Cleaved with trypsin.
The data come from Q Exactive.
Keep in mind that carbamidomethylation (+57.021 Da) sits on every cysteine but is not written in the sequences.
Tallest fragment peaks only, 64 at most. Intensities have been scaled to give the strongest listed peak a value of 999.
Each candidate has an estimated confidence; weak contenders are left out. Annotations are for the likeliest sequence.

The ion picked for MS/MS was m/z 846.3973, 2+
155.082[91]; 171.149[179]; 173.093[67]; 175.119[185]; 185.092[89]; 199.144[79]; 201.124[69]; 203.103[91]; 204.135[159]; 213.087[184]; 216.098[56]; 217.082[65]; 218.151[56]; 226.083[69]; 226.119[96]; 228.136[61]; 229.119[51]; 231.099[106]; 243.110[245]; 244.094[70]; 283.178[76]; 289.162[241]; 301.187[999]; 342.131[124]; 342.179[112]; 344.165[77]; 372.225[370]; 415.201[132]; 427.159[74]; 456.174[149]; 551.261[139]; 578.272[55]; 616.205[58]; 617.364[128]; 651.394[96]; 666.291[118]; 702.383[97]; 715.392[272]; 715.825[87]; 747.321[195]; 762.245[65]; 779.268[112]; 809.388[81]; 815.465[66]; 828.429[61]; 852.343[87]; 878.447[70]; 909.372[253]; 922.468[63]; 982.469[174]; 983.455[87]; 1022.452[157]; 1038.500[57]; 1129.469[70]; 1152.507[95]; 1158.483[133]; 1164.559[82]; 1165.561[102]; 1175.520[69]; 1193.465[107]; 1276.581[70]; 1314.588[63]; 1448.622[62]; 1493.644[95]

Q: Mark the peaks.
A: 204.135 -> y2 +GK, 301.187 -> y3 +P, 372.225 -> y4 +A, 878.447 -> y8, 1152.507 -> y10 +NC, 1493.644 -> y13 +PDE, 747.321 -> y13^2+, 199.144 -> b2 +VV, 283.178 -> y3-H2O, 171.149 -> a2, 226.119 -> int(APG), 342.131 -> int(PDE), 344.165 -> int(PM(ox)V), 415.201 -> int(PM(ox)VA), 456.174 -> int(PDEN), 616.205 -> int(PDENC), 779.268 -> int(PDENCY)

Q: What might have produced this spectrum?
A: VVPDENCYPM(ox)VAPGK (0.99)

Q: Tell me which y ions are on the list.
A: y2, y3, y4, y8, y10 and y13.

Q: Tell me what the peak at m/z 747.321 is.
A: The identity of the m/z 747.321 peak is y13^2+: the last 13 residues (PDENCYPMVAPGK), charge 2+.